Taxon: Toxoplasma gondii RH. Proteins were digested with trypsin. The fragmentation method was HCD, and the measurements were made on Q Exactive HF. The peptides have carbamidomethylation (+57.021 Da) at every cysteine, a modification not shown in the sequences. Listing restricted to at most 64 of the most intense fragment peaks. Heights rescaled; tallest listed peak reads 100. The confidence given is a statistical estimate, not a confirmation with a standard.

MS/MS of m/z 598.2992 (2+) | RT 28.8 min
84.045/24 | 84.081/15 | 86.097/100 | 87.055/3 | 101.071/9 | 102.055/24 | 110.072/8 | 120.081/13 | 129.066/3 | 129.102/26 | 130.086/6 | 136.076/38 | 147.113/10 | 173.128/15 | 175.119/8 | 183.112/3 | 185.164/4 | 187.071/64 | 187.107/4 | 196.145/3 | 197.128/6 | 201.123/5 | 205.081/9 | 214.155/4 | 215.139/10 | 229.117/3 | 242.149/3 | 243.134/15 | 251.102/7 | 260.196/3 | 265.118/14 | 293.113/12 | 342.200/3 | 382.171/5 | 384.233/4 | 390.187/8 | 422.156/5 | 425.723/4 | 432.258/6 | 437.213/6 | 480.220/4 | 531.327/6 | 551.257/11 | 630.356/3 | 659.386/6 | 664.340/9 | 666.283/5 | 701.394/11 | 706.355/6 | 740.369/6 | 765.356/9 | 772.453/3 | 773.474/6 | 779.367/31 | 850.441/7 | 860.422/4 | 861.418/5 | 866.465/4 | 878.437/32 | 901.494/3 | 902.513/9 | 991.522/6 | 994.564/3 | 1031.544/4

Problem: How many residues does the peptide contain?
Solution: Number of residues: 11.

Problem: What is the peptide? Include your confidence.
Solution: LGEHNIDVLEG
Estimated confidence: confident, 99%

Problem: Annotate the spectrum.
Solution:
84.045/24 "E-H2O immonium" | 84.081/15 "unknown" | 86.097/100 "L/I immonium" | 87.055/3 "N immonium" | 101.071/9 "unknown" | 102.055/24 "E immonium" | 110.072/8 "H immonium" | 120.081/13 "unknown" | 129.066/3 "unknown" | 129.102/26 "unknown" | 130.086/6 "unknown" | 136.076/38 "unknown" | 147.113/10 "unknown" | 173.128/15 "unknown" | 175.119/8 "unknown" | 183.112/3 "unknown" | 185.164/4 "unknown" | 187.071/64 "y2-H2O" | 187.107/4 "unknown" | 196.145/3 "unknown" | 197.128/6 "unknown" | 201.123/5 "internal-ID-CO" | 205.081/9 "y2" | 214.155/4 "unknown" | 215.139/10 "internal-LE-CO" | 229.117/3 "internal-ID" | 242.149/3 "unknown" | 243.134/15 "internal-LE" | 251.102/7 "unknown" | 260.196/3 "unknown" | 265.118/14 "unknown" | 293.113/12 "unknown" | 342.200/3 "internal-VLE" | 382.171/5 "unknown" | 384.233/4 "unknown" | 390.187/8 "b7++" | 422.156/5 "unknown" | 425.723/4 "unknown" | 432.258/6 "unknown" | 437.213/6 "b4" | 480.220/4 "internal-HNID" | 531.327/6 "unknown" | 551.257/11 "b5" | 630.356/3 "unknown" | 659.386/6 "unknown" | 664.340/9 "b6" | 666.283/5 "unknown" | 701.394/11 "unknown" | 706.355/6 "unknown" | 740.369/6 "unknown" | 765.356/9 "unknown" | 772.453/3 "unknown" | 773.474/6 "unknown" | 779.367/31 "b7" | 850.441/7 "a8" | 860.422/4 "b8-H2O" | 861.418/5 "unknown" | 866.465/4 "unknown" | 878.437/32 "b8" | 901.494/3 "unknown" | 902.513/9 "unknown" | 991.522/6 "b9" | 994.564/3 "unknown" | 1031.544/4 "unknown"

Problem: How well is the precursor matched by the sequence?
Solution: The m/z calculates to 598.3013, so the error is -3.5 ppm.

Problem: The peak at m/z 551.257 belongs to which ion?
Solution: mz=551.257; ion=b5; description=the first 5 residues (LGEHN), charge 1+

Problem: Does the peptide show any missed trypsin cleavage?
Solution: None were missed.

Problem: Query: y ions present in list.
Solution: y2.